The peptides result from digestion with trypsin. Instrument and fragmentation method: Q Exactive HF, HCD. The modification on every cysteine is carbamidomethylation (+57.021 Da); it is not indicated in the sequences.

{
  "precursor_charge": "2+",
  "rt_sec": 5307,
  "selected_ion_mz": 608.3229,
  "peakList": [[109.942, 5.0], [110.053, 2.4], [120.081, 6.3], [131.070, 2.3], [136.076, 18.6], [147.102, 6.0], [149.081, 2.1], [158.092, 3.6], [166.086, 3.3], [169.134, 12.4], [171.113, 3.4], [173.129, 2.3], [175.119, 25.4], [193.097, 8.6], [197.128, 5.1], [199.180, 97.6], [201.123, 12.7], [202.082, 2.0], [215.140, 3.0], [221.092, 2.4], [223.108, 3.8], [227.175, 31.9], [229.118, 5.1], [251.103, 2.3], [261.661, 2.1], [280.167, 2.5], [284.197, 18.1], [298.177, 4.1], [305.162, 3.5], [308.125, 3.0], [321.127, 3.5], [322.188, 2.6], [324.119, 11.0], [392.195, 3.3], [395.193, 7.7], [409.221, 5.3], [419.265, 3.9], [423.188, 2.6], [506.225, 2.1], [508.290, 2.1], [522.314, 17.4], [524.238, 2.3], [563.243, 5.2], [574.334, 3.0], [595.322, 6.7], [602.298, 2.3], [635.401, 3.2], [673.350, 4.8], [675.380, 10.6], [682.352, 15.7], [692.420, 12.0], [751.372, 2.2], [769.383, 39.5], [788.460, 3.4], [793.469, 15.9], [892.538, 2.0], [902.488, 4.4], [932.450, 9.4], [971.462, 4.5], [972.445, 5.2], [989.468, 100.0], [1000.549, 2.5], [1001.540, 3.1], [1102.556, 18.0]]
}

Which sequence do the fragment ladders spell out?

The precursor's neutral mass is 1214.631 Da, given m/z 608.3229 and charge 2+.

Here is the y series, read from the C-terminus and starting from water plus a proton (19.018):
y1 175.119: +156.101 = R
y2 322.188: +147.069 = F
y3 409.221: +87.033 = S
y4 508.290: +99.069 = V
y5 595.322: +87.032 = S
y6 682.352: +87.030 = S
y7 769.383: +87.031 = S
y8 932.450: +163.067 = Y
y9 989.468: +57.018 = G
y10 1102.556: +113.088 = L/I
Whole peptide (MH+) minus the last y ion: 113.08 = L/I

b series, N-terminal residue first, counted from a proton (1.007):
b2 227.175: +226.168 = a mass that would fit L/I + L/I
b3 284.197: +57.022 = G

The spectrum is assigned to ILGYSSSVSFR, calculated mass 1214.630 Da. The masses do not tell L from I, so that choice is not read from the ladders.

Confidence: firm, 99%
Peak labels: y1 (175.12), y2 (322.19), y3 (409.22), y4 (508.29), y5 (595.32), y6 (682.35), y7 (769.38), y8 (932.45), y9 (989.47), y10 (1102.56), b2 (227.18), b3 (284.20), y1-NH3 (158.09), y2-NH3 (305.16), y3-NH3 (392.20), y7-H2O (751.37), y9-H2O (971.46), y9-NH3 (972.45), a2 (199.18), int. LG (171.11), int. GY-CO (193.10), int. GY (221.09), int. YS-CO (223.11), int. YS (251.10), int. GYS (308.13), immonium F (120.08), immonium Y (136.08)